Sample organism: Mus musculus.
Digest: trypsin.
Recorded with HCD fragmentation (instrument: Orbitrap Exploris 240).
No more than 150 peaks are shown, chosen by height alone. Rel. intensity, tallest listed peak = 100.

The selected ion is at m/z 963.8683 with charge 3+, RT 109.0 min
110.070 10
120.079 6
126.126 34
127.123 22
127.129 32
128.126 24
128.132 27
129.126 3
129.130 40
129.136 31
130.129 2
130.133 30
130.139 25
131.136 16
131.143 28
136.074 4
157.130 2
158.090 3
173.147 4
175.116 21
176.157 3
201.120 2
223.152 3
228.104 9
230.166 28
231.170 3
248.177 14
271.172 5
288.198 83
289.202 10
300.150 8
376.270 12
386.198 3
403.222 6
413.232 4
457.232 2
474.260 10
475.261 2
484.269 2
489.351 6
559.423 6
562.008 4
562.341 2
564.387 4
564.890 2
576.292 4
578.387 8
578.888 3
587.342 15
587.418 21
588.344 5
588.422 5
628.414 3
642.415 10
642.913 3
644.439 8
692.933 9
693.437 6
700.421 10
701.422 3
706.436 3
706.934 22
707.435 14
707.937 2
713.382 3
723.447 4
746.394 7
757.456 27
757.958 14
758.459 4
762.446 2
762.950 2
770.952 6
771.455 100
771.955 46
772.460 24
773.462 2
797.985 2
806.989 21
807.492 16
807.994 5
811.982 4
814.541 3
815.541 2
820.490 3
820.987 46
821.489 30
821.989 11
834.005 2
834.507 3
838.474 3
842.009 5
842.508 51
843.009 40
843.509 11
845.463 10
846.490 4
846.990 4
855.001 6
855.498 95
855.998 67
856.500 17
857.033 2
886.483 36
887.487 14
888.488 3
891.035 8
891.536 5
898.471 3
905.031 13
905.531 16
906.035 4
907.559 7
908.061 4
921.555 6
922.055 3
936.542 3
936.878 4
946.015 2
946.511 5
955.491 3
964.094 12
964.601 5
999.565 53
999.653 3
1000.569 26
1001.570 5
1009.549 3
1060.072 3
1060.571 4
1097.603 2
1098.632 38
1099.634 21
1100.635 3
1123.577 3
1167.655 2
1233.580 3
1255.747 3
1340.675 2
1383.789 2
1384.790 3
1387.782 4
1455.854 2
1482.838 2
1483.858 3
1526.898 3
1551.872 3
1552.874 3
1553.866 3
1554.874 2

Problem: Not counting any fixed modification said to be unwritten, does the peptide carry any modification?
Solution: Yes; a TMT 6/10/11-plex tag on the N-terminus, a TMT 6/10/11-plex tag on K1, a TMT 6/10/11-plex tag on K5 and trioxidation on C10.

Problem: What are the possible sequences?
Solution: (+229.16)-K(+229.16)GPGK(+229.16)QEEVC(+47.98)VIDALLADIR
Assignment confidence: fairly confident

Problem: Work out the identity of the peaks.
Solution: 175.116 y1, 288.198 y2, 403.222 y3, 474.260 y4, 587.342 y5, 700.421 y6, 886.483 y8, 999.565 y9, 1098.632 y10, 1123.577 y18(2+), 587.418 b1, 644.439 b2, 578.387 b5(2+), 642.415 b6(2+), 706.934 b7(2+), 771.455 b8(2+), 820.987 b9(2+), 946.015 b11(2+), 1060.072 b13(2+), 158.090 y1-17, 271.172 y2-17, 386.198 y3-17, 457.232 y4-17, 762.446 b8-18(2+), 811.982 b9-18(2+), 559.423 a1, 300.150 internal-IDA, 413.232 internal-IDAL, 898.471 internal-PGK(+229.16)QEE, 230.166 tag ion, 126.126 reporter ion, 127.123 reporter ion, 127.129 reporter ion, 128.126 reporter ion, 128.132 reporter ion, 129.126 reporter ion, 129.130 reporter ion, 129.136 reporter ion, 130.129 reporter ion, 130.133 reporter ion, 130.139 reporter ion, 131.136 reporter ion, 131.143 reporter ion, 231.170 tag ion M+1, 289.202 y2 M+1, 475.261 y4 M+1, 578.888 b5(2+) M+1, 588.344 y5 M+1, 588.422 b1 M+1, 642.913 b6(2+) M+1, 701.422 y6 M+1, 707.435 b7(2+) M+1, 707.937 b7(2+) M+2, 762.950 b8-18(2+) M+1, 771.955 b8(2+) M+1, 772.460 b8(2+) M+2, 821.489 b9(2+) M+1, 821.989 b9(2+) M+2, 887.487 y8 M+1, 888.488 y8 M+2, 946.511 b11(2+) M+1, 1000.569 y9 M+1, 1001.570 y9 M+2, 1060.571 b13(2+) M+1, 1099.634 y10 M+1, 1100.635 y10 M+2

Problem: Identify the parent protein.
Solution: Inverted formin-2 (Inf2, Q0GNC1), residues 995 to 1014.

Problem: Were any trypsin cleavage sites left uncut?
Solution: 2 found, after K1 and K5.

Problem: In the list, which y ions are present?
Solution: y1, y2, y3, y4, y5, y6, y8, y9, y10 and y18.

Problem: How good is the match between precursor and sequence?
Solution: Against the calculated m/z of 963.8823, the error is -14.5 ppm.